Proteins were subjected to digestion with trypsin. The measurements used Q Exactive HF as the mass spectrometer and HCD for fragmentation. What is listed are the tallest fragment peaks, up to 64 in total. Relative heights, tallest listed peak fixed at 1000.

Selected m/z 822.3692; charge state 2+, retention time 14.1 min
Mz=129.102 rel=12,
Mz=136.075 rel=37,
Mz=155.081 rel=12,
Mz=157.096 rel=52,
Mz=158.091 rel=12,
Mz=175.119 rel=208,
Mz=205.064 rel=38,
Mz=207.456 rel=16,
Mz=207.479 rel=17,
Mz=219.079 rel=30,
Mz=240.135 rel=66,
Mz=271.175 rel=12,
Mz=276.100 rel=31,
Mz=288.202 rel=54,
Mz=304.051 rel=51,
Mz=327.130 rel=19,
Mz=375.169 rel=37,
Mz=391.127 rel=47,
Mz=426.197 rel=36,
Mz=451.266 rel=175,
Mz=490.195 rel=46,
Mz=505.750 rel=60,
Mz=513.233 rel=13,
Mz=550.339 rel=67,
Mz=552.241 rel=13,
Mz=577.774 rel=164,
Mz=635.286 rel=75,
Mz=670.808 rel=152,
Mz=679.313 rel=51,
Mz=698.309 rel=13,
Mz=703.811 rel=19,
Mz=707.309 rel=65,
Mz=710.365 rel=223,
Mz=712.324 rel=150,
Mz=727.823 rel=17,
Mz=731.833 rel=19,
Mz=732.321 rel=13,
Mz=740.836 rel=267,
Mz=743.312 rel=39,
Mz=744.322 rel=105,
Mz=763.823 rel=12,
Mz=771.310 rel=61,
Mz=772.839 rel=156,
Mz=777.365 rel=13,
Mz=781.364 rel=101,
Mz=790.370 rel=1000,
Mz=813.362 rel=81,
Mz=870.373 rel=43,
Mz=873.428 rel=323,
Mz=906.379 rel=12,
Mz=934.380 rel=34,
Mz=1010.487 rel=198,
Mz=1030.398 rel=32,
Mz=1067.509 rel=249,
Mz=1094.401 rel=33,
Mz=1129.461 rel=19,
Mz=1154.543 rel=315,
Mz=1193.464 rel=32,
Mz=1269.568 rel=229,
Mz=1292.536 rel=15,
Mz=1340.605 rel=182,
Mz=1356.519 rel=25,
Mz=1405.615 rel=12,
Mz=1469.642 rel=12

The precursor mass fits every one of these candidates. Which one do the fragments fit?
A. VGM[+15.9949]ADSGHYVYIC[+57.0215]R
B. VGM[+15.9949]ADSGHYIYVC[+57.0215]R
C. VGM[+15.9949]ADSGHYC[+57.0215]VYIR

C

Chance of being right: 99%
Identified fragments: [(129.102, "a2"), (136.075, "imm(Y)"), (157.096, "b2"), (158.091, "y1-NH3"), (175.119, "y1"), (205.064, "internal GM[+15.9949]"), (219.079, "internal M[+15.9949]A"), (240.135, "b3-CH4SO"), (271.175, "y2-NH3"), (276.100, "internal GM[+15.9949]A"), (288.202, "y2"), (375.169, "b4"), (391.127, "internal GM[+15.9949]AD"), (426.197, "b5-CH4SO"), (451.266, "y3"), (490.195, "b5"), (505.750, "y7 2+"), (513.233, "b6-CH4SO"), (550.339, "y4"), (577.774, "y9 2+"), (635.286, "y10 2+"), (670.808, "y11 2+"), (707.309, "b8-CH4SO"), (710.365, "y5"), (712.324, "y12-CH4SO 2+"), (740.836, "y13-CH4SO 2+"), (743.312, "a8"), (744.322, "y12 2+"), (763.823, "y13-H2O 2+"), (771.310, "b8"), (772.839, "y13 2+"), (790.370, "prec-CH4SO 2+"), (813.362, "prec-H2O 2+"), (870.373, "b9-CH4SO"), (873.428, "y6"), (906.379, "a9"), (934.380, "b9"), (1010.487, "y7"), (1030.398, "b10-CH4SO"), (1067.509, "y8"), (1094.401, "b10"), (1154.543, "y9"), (1193.464, "b11"), (1269.568, "y10"), (1292.536, "b12-CH4SO"), (1340.605, "y11"), (1405.615, "b13-CH4SO")]